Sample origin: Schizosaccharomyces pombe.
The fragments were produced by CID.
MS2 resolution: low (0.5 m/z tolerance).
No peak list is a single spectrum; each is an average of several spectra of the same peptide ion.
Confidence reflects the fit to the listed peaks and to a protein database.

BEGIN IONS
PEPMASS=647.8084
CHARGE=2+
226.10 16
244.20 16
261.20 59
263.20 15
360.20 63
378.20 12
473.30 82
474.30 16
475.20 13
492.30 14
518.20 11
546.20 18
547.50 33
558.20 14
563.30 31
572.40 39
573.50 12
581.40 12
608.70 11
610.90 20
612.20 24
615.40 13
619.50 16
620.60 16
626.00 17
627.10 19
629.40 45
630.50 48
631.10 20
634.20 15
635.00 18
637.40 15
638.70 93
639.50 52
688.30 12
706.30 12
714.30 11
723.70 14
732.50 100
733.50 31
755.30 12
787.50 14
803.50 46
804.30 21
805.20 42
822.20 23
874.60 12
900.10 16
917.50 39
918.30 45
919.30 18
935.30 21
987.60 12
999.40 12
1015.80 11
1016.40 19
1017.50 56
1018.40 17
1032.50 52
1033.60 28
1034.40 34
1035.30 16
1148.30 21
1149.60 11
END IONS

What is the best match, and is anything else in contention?
  FDDNAC[+57.0215]VLVNK	confident

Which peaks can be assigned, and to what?
y6 at 732.50, parent-H2O 2+ at 638.70, y4 at 473.30, y3 at 360.20, y2 at 261.20, y9 at 1032.50, y7 at 803.50, y8 at 917.50, y5 at 572.40, b9 at 1034.40, b5 at 563.30, y6 iso1 at 733.50, y9 iso1 at 1033.60, b7 at 822.20, b8 at 935.30, b10 at 1148.30, b9-H2O at 1016.40, b5-NH3 at 546.20, y2-NH3 at 244.20, b9 iso1 at 1035.30, b2 at 263.20, b4 at 492.30, y5 iso1 at 573.50, b6-NH3 at 706.30, b3 at 378.20

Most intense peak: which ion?
Identity of m/z 732.50: y6 - the last 6 residues (CVLVNK), charge 1+.